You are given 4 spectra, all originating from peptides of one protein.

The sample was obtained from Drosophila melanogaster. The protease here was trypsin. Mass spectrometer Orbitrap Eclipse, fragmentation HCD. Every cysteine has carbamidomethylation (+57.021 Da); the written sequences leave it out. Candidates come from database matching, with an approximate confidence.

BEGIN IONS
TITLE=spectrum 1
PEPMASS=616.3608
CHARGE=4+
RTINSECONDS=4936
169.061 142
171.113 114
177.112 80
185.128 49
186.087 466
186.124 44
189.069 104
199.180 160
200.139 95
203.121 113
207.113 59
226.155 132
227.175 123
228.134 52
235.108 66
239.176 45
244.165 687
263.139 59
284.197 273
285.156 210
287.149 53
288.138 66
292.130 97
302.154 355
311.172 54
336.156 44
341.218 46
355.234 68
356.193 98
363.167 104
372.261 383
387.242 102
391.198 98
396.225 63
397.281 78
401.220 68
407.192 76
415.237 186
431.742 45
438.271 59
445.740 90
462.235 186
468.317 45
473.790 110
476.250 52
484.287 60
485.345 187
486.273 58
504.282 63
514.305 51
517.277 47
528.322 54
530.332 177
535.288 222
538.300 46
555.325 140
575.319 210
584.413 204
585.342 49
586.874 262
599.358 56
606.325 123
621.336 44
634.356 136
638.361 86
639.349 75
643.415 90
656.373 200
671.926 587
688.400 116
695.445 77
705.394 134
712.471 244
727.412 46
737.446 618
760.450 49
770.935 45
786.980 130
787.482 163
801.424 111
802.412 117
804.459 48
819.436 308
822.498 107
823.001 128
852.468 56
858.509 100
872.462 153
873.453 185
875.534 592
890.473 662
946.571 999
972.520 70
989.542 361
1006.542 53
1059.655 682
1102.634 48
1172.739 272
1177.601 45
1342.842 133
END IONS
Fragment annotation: 244.165 is y2+ +PK, 372.261 is y3+ +K, 485.345 is y4+ +L, 584.413 is y5+ +V, 712.471 is y6+ +Q, 875.534 is y7+ +Y, 438.271 is y7++, 946.571 is y8+ +A, 473.790 is y8++, 1059.655 is y9+ +I, 530.332 is y9++, 1172.739 is y10+ +L, 586.874 is y10++, 643.415 is y11++ +L, 1342.842 is y12+ +G, 671.926 is y12++, 737.446 is y13++ +M, 786.980 is y14++ +V, 822.498 is y15++ +A, 186.087 is b2+ +AN, 285.156 is b3+ +V, 356.193 is b4+ +A, 484.287 is b5+ +K, 555.325 is b6+ +A, 656.373 is b7+ +T, 819.436 is b8+ +Y, 890.473 is b9+ +A, 445.740 is b9++, 989.542 is b10+ +V, 1177.601 is b12+ +MG, 226.155 is y2-H2O+, 355.234 is y3-NH3+, 468.317 is y4-NH3+, 284.197 is y5-NH3++, 695.445 is y6-NH3+, 858.509 is y7-NH3+, 169.061 is b2-NH3+, 538.300 is b6-NH3+, 638.361 is b7-H2O+, 639.349 is b7-NH3+, 801.424 is b8-H2O+, 802.412 is b8-NH3+, 401.220 is b8-H2O++, 872.462 is b9-H2O+, 873.453 is b9-NH3+, 972.520 is b10-NH3+, 486.273 is b10-H2O++, 171.113 is internal VA, 185.128 is internal IA, 189.069 is internal MG, 199.180 is internal LL-CO, 200.139 is internal AK, 207.113 is internal YA-CO, 227.175 is internal LL, 228.134 is internal QV, 235.108 is internal YA, 288.138 is internal VMG, 292.130 is internal YQ, 302.154 is internal AVM, 336.156 is internal ATY, 341.218 is internal QVL, 363.167 is internal AYQ, 391.198 is internal YQV, 397.281 is internal GLLI, 407.192 is internal ATYA, 415.237 is internal MGLL, 462.235 is internal AYQV, 476.250 is internal IAYQ, 504.282 is internal YQVL, 787.482 is y14++ isotope, 823.001 is y15++ isotope
First choice: ANVAKATYAVMGLLIAYQVLKPK, very high, 99%

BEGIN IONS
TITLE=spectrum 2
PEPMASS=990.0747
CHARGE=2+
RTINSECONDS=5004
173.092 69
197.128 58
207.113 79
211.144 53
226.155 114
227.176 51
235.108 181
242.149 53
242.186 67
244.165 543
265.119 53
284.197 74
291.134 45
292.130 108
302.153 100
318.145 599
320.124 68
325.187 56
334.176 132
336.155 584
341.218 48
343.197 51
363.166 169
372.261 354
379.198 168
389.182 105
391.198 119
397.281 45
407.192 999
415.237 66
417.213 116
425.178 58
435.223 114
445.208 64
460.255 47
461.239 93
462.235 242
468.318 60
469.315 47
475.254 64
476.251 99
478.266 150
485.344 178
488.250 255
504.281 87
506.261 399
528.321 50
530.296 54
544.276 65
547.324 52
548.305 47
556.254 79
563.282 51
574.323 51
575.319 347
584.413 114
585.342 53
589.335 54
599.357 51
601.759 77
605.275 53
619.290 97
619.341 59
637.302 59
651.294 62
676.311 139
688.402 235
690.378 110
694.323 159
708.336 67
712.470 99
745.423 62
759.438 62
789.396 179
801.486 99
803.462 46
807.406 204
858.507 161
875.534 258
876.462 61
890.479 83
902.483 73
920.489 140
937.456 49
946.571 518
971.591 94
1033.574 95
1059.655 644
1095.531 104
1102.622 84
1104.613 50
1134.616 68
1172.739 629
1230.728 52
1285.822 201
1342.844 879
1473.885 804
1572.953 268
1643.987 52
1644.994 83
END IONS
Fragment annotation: 244.165 is y2+ +PK, 372.261 is y3+ +K, 485.344 is y4+ +L, 584.413 is y5+ +V, 712.470 is y6+ +Q, 875.534 is y7+ +Y, 946.571 is y8+ +A, 1059.655 is y9+ +I, 1172.739 is y10+ +L, 1285.822 is y11+ +L, 1342.844 is y12+ +G, 1473.885 is y13+ +M, 1572.953 is y14+ +V, 1643.987 is y15+ +A, 173.092 is b2+ +AT, 336.155 is b3+ +Y, 407.192 is b4+ +A, 506.261 is b5+ +V, 637.302 is b6+ +M, 694.323 is b7+ +G, 807.406 is b8+ +L, 920.489 is b9+ +L, 1033.574 is b10+ +I, 1104.613 is b11+ +A, 226.155 is y2-H2O+, 468.318 is y4-NH3+, 858.507 is y7-NH3+, 318.145 is b3-H2O+, 389.182 is b4-H2O+, 488.250 is b5-H2O+, 619.290 is b6-H2O+, 676.311 is b7-H2O+, 789.396 is b8-H2O+, 902.483 is b9-H2O+, 379.198 is a4+, 478.266 is a5+, 207.113 is internal YA-CO, 227.176 is internal LL, 235.108 is internal YA, 242.186 is internal LK, 265.119 is internal TY, 284.197 is internal GLL, 292.130 is internal YQ, 302.153 is internal AVM, 334.176 is internal YAV, 341.218 is internal QVL, 363.166 is internal AYQ, 391.198 is internal YQV, 397.281 is internal GLLI, 415.237 is internal MGLL, 435.223 is internal TYAV, 462.235 is internal AYQV, 469.315 is internal QVLK, 476.251 is internal IAYQ, 504.281 is internal YQVL, 1644.994 is y15+ isotope
First choice: ATYAVMGLLIAYQVLKPK, very high, 99%

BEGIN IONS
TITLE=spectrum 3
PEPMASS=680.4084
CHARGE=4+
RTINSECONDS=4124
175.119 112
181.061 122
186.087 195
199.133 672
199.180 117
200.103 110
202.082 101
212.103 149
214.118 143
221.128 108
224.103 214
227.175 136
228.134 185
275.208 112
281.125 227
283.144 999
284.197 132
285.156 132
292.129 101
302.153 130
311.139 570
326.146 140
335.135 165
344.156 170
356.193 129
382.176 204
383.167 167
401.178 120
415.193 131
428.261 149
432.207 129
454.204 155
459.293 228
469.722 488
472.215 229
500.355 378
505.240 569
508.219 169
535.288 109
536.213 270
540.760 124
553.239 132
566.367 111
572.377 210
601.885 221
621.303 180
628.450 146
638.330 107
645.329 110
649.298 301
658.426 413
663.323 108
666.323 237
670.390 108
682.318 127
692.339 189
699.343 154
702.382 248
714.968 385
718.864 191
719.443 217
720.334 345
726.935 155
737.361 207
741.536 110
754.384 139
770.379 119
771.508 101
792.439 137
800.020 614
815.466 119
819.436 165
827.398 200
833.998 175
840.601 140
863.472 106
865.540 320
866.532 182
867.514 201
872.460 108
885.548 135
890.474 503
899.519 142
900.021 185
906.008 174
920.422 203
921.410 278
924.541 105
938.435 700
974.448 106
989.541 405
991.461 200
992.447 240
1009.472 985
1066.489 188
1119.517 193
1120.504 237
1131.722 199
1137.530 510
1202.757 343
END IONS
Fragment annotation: 275.208 is y2+ +KK, 500.355 is y4+ +PK, 628.450 is y5+ +K, 741.536 is y6+ +L, 840.601 is y7+ +V, 1131.722 is y9+ +YQ, 566.367 is y9++, 1202.757 is y10+ +A, 601.885 is y10++, 658.426 is y11++ +I, 714.968 is y12++ +L, 771.508 is y13++ +L, 800.020 is y14++ +G, 865.540 is y15++ +M, 186.087 is b2+ +AN, 285.156 is b3+ +V, 356.193 is b4+ +A, 819.436 is b8+, 890.474 is b9+ +A, 989.541 is b10+ +V, 702.382 is b14++, 872.460 is b9-H2O+, 284.197 is internal GLL, 302.153 is internal AVM
First choice: ANVAKATYAVMGLLIAYQVLKPKKK, very high, 99%

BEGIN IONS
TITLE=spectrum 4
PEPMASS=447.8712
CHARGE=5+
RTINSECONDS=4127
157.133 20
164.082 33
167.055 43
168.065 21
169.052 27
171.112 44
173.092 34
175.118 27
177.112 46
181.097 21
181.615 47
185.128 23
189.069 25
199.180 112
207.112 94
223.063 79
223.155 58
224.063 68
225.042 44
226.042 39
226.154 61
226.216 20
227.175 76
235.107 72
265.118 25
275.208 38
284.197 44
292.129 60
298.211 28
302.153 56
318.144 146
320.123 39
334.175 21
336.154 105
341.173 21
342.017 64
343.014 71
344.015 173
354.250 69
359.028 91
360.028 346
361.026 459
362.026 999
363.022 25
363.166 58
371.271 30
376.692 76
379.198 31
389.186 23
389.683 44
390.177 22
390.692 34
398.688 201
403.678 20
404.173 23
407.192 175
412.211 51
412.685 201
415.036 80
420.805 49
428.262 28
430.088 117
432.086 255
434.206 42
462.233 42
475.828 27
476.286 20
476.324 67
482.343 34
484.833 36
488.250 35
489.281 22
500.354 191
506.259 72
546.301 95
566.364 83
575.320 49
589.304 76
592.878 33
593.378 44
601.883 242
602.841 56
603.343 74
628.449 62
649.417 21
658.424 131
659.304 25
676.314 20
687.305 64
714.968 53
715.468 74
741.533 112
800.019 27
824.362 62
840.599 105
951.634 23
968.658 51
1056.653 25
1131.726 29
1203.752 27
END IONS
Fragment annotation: 275.208 is y2+ +KK, 500.354 is y4+ +PK, 628.449 is y5+ +K, 741.533 is y6+ +L, 371.271 is y6++, 840.599 is y7+ +V, 420.805 is y7++, 968.658 is y8+ +Q, 484.833 is y8++, 1131.726 is y9+ +Y, 566.364 is y9++, 601.883 is y10++ +A, 658.424 is y11++ +I, 714.968 is y12++ +L, 800.019 is y14++ +GL, 173.092 is b2+ +AT, 336.154 is b3+ +Y, 407.192 is b4+ +A, 506.259 is b5+ +V, 482.343 is y4-H2O+, 951.634 is y8-NH3+, 476.324 is y8-NH3++, 318.144 is b3-H2O+, 488.250 is b5-H2O+, 676.314 is b7-H2O+, 379.198 is a4+, 284.197 is internal GLL, 298.211 is internal LIA, 302.153 is internal AVM, 334.175 is internal YAV, 354.250 is internal KPK, 363.166 is internal AYQ, 462.233 is internal AYQV, 715.468 is y12++ isotope
First choice: ATYAVMGLLIAYQVLKPKKK, very high, 99%

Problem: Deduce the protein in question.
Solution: Neb-cGP, isoform A (Neb-cGP, Q9W2U8).

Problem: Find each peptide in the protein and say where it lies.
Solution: ANVAKATYAVMGLLIAYQVLKPK (24-46), ANVAKATYAVMGLLIAYQVLKPKKK (24-48), ATYAVMGLLIAYQVLKPK (29-46), ATYAVMGLLIAYQVLKPKKK (29-48).

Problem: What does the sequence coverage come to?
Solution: 25 out of 48 residues (52%).